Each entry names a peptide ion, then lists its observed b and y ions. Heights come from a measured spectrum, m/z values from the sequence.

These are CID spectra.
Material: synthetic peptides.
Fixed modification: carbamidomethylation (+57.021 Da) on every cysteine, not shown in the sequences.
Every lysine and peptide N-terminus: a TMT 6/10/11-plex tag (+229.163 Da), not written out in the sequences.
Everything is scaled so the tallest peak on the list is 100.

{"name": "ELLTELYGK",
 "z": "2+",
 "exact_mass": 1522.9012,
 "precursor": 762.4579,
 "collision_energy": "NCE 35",
 "mz_array": [359.213,376.276,419.747,433.297,470.271,472.297,585.381,596.361,686.429,709.445,815.471,838.487,928.555,939.535,1052.619,1091.619,1148.640,1165.703],
 "intensity_array": [40,35,1,48,1,54,62,73,35,72,100,50,57,85,46,34,25,44],
 "annotation": ["b1","y1","y5²⁺","y2","y6²⁺","b2","b3","y3","b4","y4","b5","y5","b6","y6","y7","b7","b8","y8"]}

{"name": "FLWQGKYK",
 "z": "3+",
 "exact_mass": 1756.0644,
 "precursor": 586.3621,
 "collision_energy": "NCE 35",
 "mz_array": [188.642,376.276,377.239,448.802,477.313,490.323,539.339,541.342,609.874,634.382,676.402,691.405,804.461,861.482,896.597,953.618,1081.677],
 "intensity_array": [4,18,38,10,48,38,22,32,12,78,12,100,14,2,2,6,2],
 "annotation": ["y1²⁺","y1","b1","y3²⁺","y4²⁺","b2","y2","y5²⁺","b6²⁺","y6²⁺","b3","b7²⁺","b4","b5","y3","y4","y5"]}

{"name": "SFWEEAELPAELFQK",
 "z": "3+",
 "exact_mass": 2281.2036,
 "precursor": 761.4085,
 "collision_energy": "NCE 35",
 "mz_array": [326.205,376.276,447.268,504.334,531.313,587.855,650.350,651.403,652.377,687.895,752.416,764.487,779.393,816.938,893.529,908.435,909.977,964.567,979.472,1061.619,1108.515,1174.703,1221.599,1389.689,1518.731],
 "intensity_array": [1,44,1,59,42,7,5,64,17,7,2,1,5,50,8,9,3,3,5,44,35,1,100,2,3],
 "annotation": ["y3²⁺","y1","y5²⁺","y2","y7²⁺","y8²⁺","b3","y3","y9²⁺","y10²⁺","y11²⁺","y4","b4","y12²⁺","y5","b5","y13²⁺","y6","b6","y7","b7","y8","b8","b10","b11"]}

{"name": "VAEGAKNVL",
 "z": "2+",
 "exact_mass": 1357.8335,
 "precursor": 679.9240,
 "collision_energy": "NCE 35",
 "mz_array": [231.170,329.239,400.276,507.821,515.808,529.318,564.843,586.340,614.377,657.377,702.471,773.508,830.530,959.572,1014.635,1030.609,1128.678],
 "intensity_array": [1,25,14,23,3,33,100,8,73,20,9,5,39,16,2,48,2],
 "annotation": ["y2","b1","b2","b6²⁺","y8²⁺","b3","b7²⁺","b4","b8²⁺","b5","y4","y5","y6","y7","b6","y8","b7"]}

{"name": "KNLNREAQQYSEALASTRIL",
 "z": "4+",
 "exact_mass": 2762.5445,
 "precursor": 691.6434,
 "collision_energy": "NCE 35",
 "mz_array": [294.218,401.287,405.252,407.781,464.803,471.617,502.335,514.304,530.803,568.658,587.428,589.367,597.669,607.375,612.335,612.659,640.683,642.893,650.673,660.404,664.362,676.364,702.057,706.922,725.736,754.746,770.952,773.488,775.912,788.429,814.555,840.434,844.525,852.483,878.157,895.999,960.521,973.568,975.506,996.039,1052.581,1060.600,1089.069,1223.663],
 "intensity_array": [2,2,1,1,1,3,10,22,1,23,3,37,29,3,2,2,100,9,3,65,52,9,25,8,34,8,20,24,3,2,1,20,17,13,20,8,27,6,2,42,3,5,2,1],
 "annotation": ["b1²⁺","y3","b6³⁺","b3²⁺","b4²⁺","b8³⁺","y4","b9³⁺","y10²⁺","b10³⁺","b1","y5","b11³⁺","b6²⁺","y11²⁺","y16³⁺","b12³⁺","b7²⁺","y17³⁺","y6","b13³⁺","y12²⁺","b14³⁺","b8²⁺","b15³⁺","b16³⁺","b9²⁺","y7","y14²⁺","b17³⁺","b3","y15²⁺","y8","b10²⁺","b19³⁺","b11²⁺","b12²⁺","y9","y17²⁺","b13²⁺","b14²⁺","y10","y19²⁺","y11"]}

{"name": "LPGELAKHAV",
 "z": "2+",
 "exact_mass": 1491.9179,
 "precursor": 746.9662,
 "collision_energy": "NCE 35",
 "mz_array": [326.182,343.254,434.284,497.328,575.843,584.379,626.371,652.908,683.440,688.427,739.455,754.477,810.492,867.561,996.604,1053.625,1150.678,1167.750],
 "intensity_array": [3,37,1,1,36,14,9,42,7,32,3,4,4,8,2,3,100,4],
 "annotation": ["y3","b1","y6²⁺","b3","y9²⁺","b7²⁺","b4","b8²⁺","y4","b9²⁺","b5","y5","b6","y6","y7","y8","y9","b7"]}